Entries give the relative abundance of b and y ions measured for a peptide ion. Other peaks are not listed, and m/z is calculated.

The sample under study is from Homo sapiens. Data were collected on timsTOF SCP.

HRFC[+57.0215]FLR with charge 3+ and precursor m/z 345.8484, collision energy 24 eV
1. 294.167 | 0.60 "b2"
2. 435.271 | 1.00 "y3"
3. 441.236 | 0.37 "b3"
4. 601.266 | 0.27 "b4"
5. 742.370 | 0.94 "y5"

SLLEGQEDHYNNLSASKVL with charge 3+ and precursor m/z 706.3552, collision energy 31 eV
1. 231.170 | 0.73 "y2"
2. 302.687 | 0.60 "y6++"
3. 314.207 | 0.68 "b3"
4. 359.265 | 0.99 "y3"
5. 443.250 | 0.34 "b4"
6. 446.297 | 0.50 "y4"
7. 473.272 | 0.23 "y9++"
8. 500.271 | 0.34 "b5"
9. 505.233 | 0.81 "b9++"
10. 517.334 | 0.52 "y5"
11. 554.803 | 0.49 "y10++"
12. 604.366 | 0.65 "y6"
13. 623.333 | 0.41 "y11++"
14. 628.330 | 1.00 "b6"
15. 643.786 | 0.71 "b11++"
16. 680.846 | 0.65 "y12++"
17. 700.807 | 0.36 "b12++"
18. 717.451 | 0.08 "y7"
19. 757.373 | 0.64 "b7"
20. 800.866 | 0.75 "b14++"
21. 809.397 | 0.77 "y14++"
22. 836.384 | 0.44 "b15++"
23. 837.908 | 0.66 "y15++"
24. 902.429 | 0.38 "y16++"
25. 945.536 | 0.61 "y9"
26. 958.971 | 0.61 "y17++"

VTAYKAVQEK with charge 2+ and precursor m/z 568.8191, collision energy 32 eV
1. 276.155 | 0.78 "y2"
2. 404.214 | 1.00 "y3"
3. 435.224 | 0.39 "b4"
4. 503.282 | 0.70 "y4"
5. 574.320 | 0.83 "y5"
6. 634.356 | 0.59 "b6"
7. 702.414 | 0.44 "y6"
8. 865.478 | 0.32 "y7"
9. 936.515 | 0.45 "y8"
10. 1037.563 | 0.14 "y9"

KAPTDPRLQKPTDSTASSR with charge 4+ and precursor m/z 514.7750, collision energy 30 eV
1. 349.183 | 0.48 "y3"
2. 420.220 | 0.58 "y4"
3. 461.217 | 0.83 "y9++"
4. 513.267 | 0.45 "b5"
5. 521.268 | 0.68 "y5"
6. 525.265 | 0.88 "y10++"
7. 608.300 | 0.71 "y6"
8. 610.320 | 0.29 "b6"
9. 723.327 | 0.27 "y7"
10. 772.413 | 0.68 "y14++"
11. 824.374 | 0.76 "y8"
12. 921.427 | 1.00 "y9"

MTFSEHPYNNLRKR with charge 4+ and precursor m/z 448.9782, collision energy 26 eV
1. 286.703 | 0.48 "y4++"
2. 303.214 | 0.52 "y2"
3. 380.164 | 0.26 "b3"
4. 400.746 | 0.32 "y6++"
5. 482.278 | 0.55 "y7++"
6. 530.804 | 1.00 "y8++"
7. 572.399 | 0.31 "y4"
8. 599.334 | 0.59 "y9++"
9. 663.855 | 0.49 "y10++"
10. 707.371 | 0.54 "y11++"
11. 800.485 | 0.33 "y6"

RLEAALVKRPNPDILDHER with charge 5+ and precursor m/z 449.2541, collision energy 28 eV
1. 271.158 | 0.78 "b5++"
2. 335.169 | 0.56 "y5++"
3. 399.235 | 0.46 "b3"
4. 441.220 | 1.00 "y3"
5. 470.272 | 0.84 "b4"
6. 541.309 | 0.32 "b5"
7. 556.247 | 0.76 "y4"
8. 624.880 | 0.59 "b11++"
9. 669.331 | 0.70 "y5"
10. 730.920 | 0.57 "b13++"
11. 745.397 | 0.76 "y12++"
12. 782.416 | 0.40 "y6"
13. 787.462 | 0.09 "b14++"
14. 897.442 | 0.46 "y7"

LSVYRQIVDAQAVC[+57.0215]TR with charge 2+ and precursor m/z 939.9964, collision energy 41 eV
1. 276.167 | 1.00 "y2"
2. 436.197 | 0.62 "y3"
3. 619.356 | 0.55 "b5"
4. 734.361 | 0.50 "y6"
5. 805.398 | 0.28 "y7"
6. 1074.594 | 0.12 "b9"

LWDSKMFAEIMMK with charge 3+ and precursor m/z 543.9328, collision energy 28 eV
1. 278.153 | 0.63 "y2"
2. 300.171 | 0.64 "b2"
3. 409.194 | 0.43 "y3"
4. 415.198 | 0.41 "b3"
5. 502.230 | 0.45 "b4"
6. 522.278 | 0.41 "y4"
7. 554.760 | 0.51 "b9++"
8. 564.784 | 0.20 "y9++"
9. 608.300 | 0.25 "y10++"
10. 651.320 | 0.64 "y5"
11. 665.814 | 1.00 "y11++"
12. 722.358 | 0.20 "y6"
13. 758.853 | 0.44 "y12++"
14. 869.426 | 0.50 "y7"
15. 1000.466 | 0.44 "y8"
16. 1108.513 | 0.25 "b9"

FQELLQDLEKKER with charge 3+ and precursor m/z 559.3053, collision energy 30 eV
1. 276.134 | 0.52 "b2"
2. 304.162 | 0.18 "y2"
3. 401.743 | 0.42 "y6++"
4. 405.177 | 0.59 "b3"
5. 432.257 | 0.29 "y3"
6. 518.261 | 0.75 "b4"
7. 523.285 | 0.59 "y8++"
8. 560.352 | 0.23 "y4"
9. 579.828 | 0.87 "y9++"
10. 636.370 | 1.00 "y10++"
11. 689.394 | 0.42 "y5"
12. 700.891 | 0.79 "y11++"
13. 764.920 | 0.73 "y12++"
14. 802.478 | 0.26 "y6"
15. 917.505 | 0.20 "y7"
16. 1045.564 | 0.34 "y8"
17. 1158.648 | 0.32 "y9"

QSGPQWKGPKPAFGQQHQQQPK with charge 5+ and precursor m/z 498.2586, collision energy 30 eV
1. 244.166 | 0.35 "y2"
2. 370.172 | 1.00 "b4"
3. 372.224 | 0.33 "y3"
4. 383.204 | 0.07 "y6++"
5. 500.283 | 0.47 "y4"
6. 539.773 | 0.77 "y9++"
7. 613.307 | 0.34 "y10++"
8. 628.341 | 0.07 "y5"
9. 648.826 | 0.38 "y11++"
10. 697.352 | 0.50 "y12++"
11. 705.370 | 0.43 "b13++"
12. 838.437 | 0.36 "y15++"
13. 893.459 | 0.15 "y7"
14. 902.484 | 0.28 "y16++"
15. 1021.517 | 0.36 "y8"

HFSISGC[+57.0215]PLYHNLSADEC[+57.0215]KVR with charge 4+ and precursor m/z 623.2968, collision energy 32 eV
1. 274.187 | 1.00 "y2"
2. 281.660 | 0.69 "y4++"
3. 285.135 | 0.72 "b2"
4. 315.156 | 0.68 "b6++"
5. 346.181 | 0.77 "y5++"
6. 372.167 | 0.60 "b3"
7. 395.171 | 0.53 "b7++"
8. 402.282 | 0.65 "y3"
9. 403.695 | 0.38 "y6++"
10. 439.213 | 0.17 "y7++"
11. 482.729 | 0.49 "y8++"
12. 485.251 | 0.40 "b4"
13. 539.271 | 0.98 "y9++"
14. 562.313 | 0.52 "y4"
15. 572.283 | 0.50 "b5"
16. 596.293 | 0.64 "y10++"
17. 629.304 | 0.77 "b6"
18. 650.301 | 0.40 "b11++"
19. 664.822 | 0.81 "y11++"
20. 691.356 | 0.57 "y5"
21. 707.322 | 0.64 "b12++"
22. 746.354 | 0.43 "y12++"
23. 789.335 | 0.19 "b7"
24. 806.383 | 0.31 "y6"
25. 807.380 | 0.52 "b14++"
26. 851.422 | 0.69 "y14++"
27. 877.420 | 0.09 "y7"
28. 931.438 | 0.52 "y15++"
29. 964.452 | 0.32 "y8"
30. 999.472 | 0.20 "b9"
31. 1003.465 | 0.16 "y17++"
32. 1077.536 | 0.38 "y9"
33. 1162.535 | 0.16 "b10"